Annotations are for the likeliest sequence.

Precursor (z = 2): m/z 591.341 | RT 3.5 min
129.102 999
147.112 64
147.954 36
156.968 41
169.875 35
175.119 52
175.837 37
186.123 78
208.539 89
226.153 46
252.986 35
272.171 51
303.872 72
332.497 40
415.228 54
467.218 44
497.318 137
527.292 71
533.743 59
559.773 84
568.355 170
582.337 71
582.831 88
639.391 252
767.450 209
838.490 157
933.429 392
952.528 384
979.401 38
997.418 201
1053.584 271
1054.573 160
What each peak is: 175.12 is y1, 226.15 is int(PK), 272.17 is y2, 415.23 is b4, 497.32 is y4, 527.29 is y10 2+, 568.36 is y5, 582.34 is precursor-H2O 2+, 582.83 is precursor-NH3 2+, 639.39 is y6, 767.45 is y7, 838.49 is y8, 952.53 is y9, 1053.58 is y10
Putative peptide: KTNAQAAPKPR
ID confidence: very strong
Formula: C50H88N18O15; Share of listed intensity explained: 45%; Backbone bonds with an ion: 9 of 10; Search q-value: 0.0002; Residues the ladder does not order: P8-K9

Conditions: Organism(s): Homo sapiens. Sample details: material: right atrium biopsy; clinical group: mitral valve regurgitation; fraction: 10. Proteins were cut into peptides with trypsin. The fragmentation method was HCD, and the measurements were made on Q Exactive.